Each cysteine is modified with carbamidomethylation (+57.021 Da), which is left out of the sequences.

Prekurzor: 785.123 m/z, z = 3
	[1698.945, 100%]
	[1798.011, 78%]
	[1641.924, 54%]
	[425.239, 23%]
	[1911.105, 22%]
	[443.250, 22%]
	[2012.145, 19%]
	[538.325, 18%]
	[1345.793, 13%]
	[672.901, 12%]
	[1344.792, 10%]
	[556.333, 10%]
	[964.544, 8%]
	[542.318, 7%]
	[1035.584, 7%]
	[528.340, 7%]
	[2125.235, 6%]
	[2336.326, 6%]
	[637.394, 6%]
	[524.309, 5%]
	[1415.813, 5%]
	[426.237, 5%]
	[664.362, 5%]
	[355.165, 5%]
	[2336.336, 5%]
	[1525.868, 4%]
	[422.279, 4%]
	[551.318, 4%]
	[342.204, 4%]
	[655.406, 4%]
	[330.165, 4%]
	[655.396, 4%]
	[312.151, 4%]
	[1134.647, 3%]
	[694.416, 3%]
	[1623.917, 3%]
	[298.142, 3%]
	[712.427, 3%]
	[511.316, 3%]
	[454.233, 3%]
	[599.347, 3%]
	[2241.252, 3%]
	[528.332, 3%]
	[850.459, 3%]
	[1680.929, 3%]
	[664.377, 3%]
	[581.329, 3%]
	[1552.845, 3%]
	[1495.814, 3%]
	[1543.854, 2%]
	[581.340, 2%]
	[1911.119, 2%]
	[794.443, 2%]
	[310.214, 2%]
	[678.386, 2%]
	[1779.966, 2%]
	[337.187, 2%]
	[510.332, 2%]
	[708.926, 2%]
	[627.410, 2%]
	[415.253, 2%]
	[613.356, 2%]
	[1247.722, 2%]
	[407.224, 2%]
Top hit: IDLTIVGPEAPLVAGLKDEFKK - 0.99
Formula: C109H181N25O32; Theoretical neutral mass: 2352.3304 Da; Intensity explained: 83%; Bonds covered: 15 of 21; Source protein: Phosphoribosylamine--glycine ligase (purD, A0A3M7LCL0); Location: 61-82; Species: Chryseobacterium nematophagum; Stretches of unproven order: I1-D2, P8-E9, G15-L16, K17-D18, F20-K22
Peaks accounted for: {"y16": 1698.95, "y17": 1798.01, "y15": 1641.92, "b4-18": 425.24, "y18": 1911.11, "b4": 443.25, "y19": 2012.15, "b5-18": 538.33, "y12 isotope": 1345.79, "y12^2": 672.90, "y12": 1344.79, "b5": 556.33, "y8": 964.54, "y9": 1035.58, "a5": 528.34, "y20": 2125.24, "b6-18": 637.39, "y13": 1415.81, "y3": 422.28, "y4": 551.32, "b3": 342.20, "b6": 655.41, "int(DLT)": 330.17, "y10": 1134.65, "b7-18": 694.42, "y15-18": 1623.92, "int(PEA)": 298.14, "b7": 712.43, "y16-18": 1680.93, "y12-17^2": 664.38, "y6": 794.44, "int(PLV)": 310.21, "a6": 627.41, "a4": 415.25, "y11": 1247.72}

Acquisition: Organism of origin: Chryseobacterium nematophagum. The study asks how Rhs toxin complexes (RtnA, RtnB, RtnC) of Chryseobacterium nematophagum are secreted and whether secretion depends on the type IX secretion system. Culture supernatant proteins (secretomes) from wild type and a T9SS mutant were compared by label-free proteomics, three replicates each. The sample: material: culture supernatant (secreted proteins); time: overnight culture; extract: TCA precipitation. Proteins were subjected to digestion with trypsin. Acquisition instrument: timsTOF HT.